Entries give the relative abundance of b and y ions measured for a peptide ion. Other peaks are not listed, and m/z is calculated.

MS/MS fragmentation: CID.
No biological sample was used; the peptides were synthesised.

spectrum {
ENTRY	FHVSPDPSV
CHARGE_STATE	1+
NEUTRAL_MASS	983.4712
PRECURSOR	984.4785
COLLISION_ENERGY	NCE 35
peak_mz, I, annotation
285.1346, 14, b2
302.1711, 15, y3
384.2030, 32, b3
417.1980, 3, y4
471.2350, 34, b4
514.2507, 36, y5
568.2878, 3, b5
601.2828, 41, y6
683.3148, 100, b6
700.3512, 12, y7
780.3675, 3, b7
837.4101, 8, y8
867.3995, 15, b8
}

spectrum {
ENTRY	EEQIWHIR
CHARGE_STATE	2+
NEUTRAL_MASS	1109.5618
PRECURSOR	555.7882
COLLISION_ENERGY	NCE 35
peak_mz, I, annotation
175.1190, 8, y1
259.0925, 3, b2
288.2030, 18, y2
306.1743, 1, y4 2+
362.7163, 1, y5 2+
387.1510, 16, b3
412.1903, 1, b6 2+
425.2619, 55, y3
426.7456, 28, y6 2+
491.2669, 12, y7 2+
500.2351, 9, b4
611.3412, 100, y4
686.3144, 5, b5
724.4253, 30, y5
823.3734, 11, b6
852.4839, 16, y6
936.4574, 12, b7
981.5265, 1, y7
}

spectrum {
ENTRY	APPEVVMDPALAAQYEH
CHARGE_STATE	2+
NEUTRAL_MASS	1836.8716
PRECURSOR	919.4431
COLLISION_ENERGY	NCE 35
peak_mz, I, annotation
266.1499, 1, b3
285.1194, 1, y2
395.1925, 8, b4
448.1827, 5, y3
451.7220, 1, y8 2+
494.2609, 18, b5
500.2484, 1, y9 2+
576.2413, 3, y4
593.3293, 27, b6
623.2820, 1, y11 2+
647.2784, 15, y5
718.3155, 20, y6
722.3505, 7, y13 2+
724.3698, 29, b7
831.3995, 9, y7
835.3981, 21, y15 2+
839.3968, 48, b8
883.9246, 46, y16 2+
902.4366, 8, y8
936.4495, 1, b9
999.4894, 100, y9
1007.4866, 6, b10
1114.5164, 49, y10
1120.5707, 13, b11
1191.6078, 10, b12
1245.5569, 53, y11
1262.6449, 6, b13
1344.6252, 38, y12
1390.7035, 5, b14
1443.6937, 9, y13
1553.7668, 2, b15
1572.7363, 1, y14
1669.7891, 23, y15
1682.8094, 6, b16
}

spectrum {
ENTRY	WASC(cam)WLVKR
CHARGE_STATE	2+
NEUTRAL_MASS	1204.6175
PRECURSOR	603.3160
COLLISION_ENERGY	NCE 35
peak_mz, I, annotation
175.1190, 7, y1
258.1237, 13, b2
258.1868, 13, y4 2+
303.2139, 15, y2
345.1557, 9, b3
351.2265, 2, y5 2+
402.2823, 21, y3
431.2418, 8, y6 2+
474.7578, 100, y7 2+
505.1864, 4, b4
510.2764, 30, y8 2+
515.3664, 26, y4
516.2602, 10, b8 2+
691.2657, 3, b5
701.4457, 31, y5
804.3497, 7, b6
861.4764, 25, y6
903.4182, 9, b7
948.5084, 74, y7
1019.5455, 13, y8
1031.5132, 12, b8
}

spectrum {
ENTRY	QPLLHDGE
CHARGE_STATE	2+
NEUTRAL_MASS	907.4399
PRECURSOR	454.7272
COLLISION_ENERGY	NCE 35
peak_mz, I, annotation
148.0604, 2, y1
205.0819, 2, y2
226.1186, 2, b2
229.0875, 1, y4 2+
285.6295, 1, y5 2+
295.1765, 1, b5 2+
320.1089, 2, y3
339.2027, 5, b3
342.1716, 1, y6 2+
352.6899, 1, b6 2+
381.2007, 1, b7 2+
390.6980, 100, y7 2+
457.1678, 1, y4
570.2518, 13, y5
589.3456, 4, b5
683.3359, 3, y6
704.3726, 3, b6
761.3940, 2, b7
780.3887, 6, y7
}